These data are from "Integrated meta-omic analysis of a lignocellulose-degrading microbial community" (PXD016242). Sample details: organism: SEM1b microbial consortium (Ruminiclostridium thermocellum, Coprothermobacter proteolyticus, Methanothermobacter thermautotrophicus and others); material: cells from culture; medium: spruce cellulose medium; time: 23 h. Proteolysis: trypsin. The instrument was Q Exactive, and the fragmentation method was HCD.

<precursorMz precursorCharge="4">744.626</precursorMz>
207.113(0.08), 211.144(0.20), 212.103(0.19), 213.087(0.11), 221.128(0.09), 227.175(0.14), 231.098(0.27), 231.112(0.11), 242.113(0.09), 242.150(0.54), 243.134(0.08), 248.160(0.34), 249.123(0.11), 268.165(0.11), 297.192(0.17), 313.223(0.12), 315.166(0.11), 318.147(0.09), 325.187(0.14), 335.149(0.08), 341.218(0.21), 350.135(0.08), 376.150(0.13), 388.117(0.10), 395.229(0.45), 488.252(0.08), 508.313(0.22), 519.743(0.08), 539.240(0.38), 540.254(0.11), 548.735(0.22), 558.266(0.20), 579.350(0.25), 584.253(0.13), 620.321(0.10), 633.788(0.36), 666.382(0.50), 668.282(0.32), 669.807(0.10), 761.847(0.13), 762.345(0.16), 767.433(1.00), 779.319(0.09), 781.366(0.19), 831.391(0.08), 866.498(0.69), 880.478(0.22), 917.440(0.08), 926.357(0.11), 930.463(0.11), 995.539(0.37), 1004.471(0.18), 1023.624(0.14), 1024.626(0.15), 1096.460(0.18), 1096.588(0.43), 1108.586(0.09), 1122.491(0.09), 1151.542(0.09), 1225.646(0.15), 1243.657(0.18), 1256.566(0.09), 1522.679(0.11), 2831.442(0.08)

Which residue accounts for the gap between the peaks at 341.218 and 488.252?
The residue matching the gap of 147.034 is methionine (M) with oxidation, residue mass 147.035.

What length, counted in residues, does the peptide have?
Peptide length = 29 residues.

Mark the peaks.
248.160 is y2 +TK | 395.229 is y3 +F | 508.313 is y4 +L | 579.350 is y5 +A | 666.382 is y6 +S | 767.433 is y7 +T | 866.498 is y8 +V | 995.539 is y9 +E | 1096.588 is y10 +T | 1243.657 is y11 +F | 242.150 is b3 +AVA | 341.218 is b4 +V | 488.252 is b5 +M(+15.99) | 917.440 is b9 | 1004.471 is b10 +S | 1151.542 is b11 +F | 633.788 is b12(2+) +N(+0.98) | 1522.679 is b16 | 761.847 is b16(2+) | 1225.646 is y11-18 | 313.223 is a4 | 211.144 is internal-PL | 212.103 is internal-GGP | 213.087 is internal-TE-18 | 221.128 is internal-FT-28 | 231.098 is internal-TE | 231.112 is internal-FT-18 | 249.123 is internal-FT | 268.165 is internal-GPL | 315.166 is internal-DKA | 318.147 is internal-AVM(+15.99) | 325.187 is internal-GGPL | 350.135 is internal-DSF | 762.345 is b16(2+) iso1

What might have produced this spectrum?
AVAVM(+15.99)DKADSFN(+0.98)AAGGPLFTEVTSALFTK - almost certain

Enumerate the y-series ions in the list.
y2, y3, y4, y5, y6, y7, y8, y9, y10 and y11.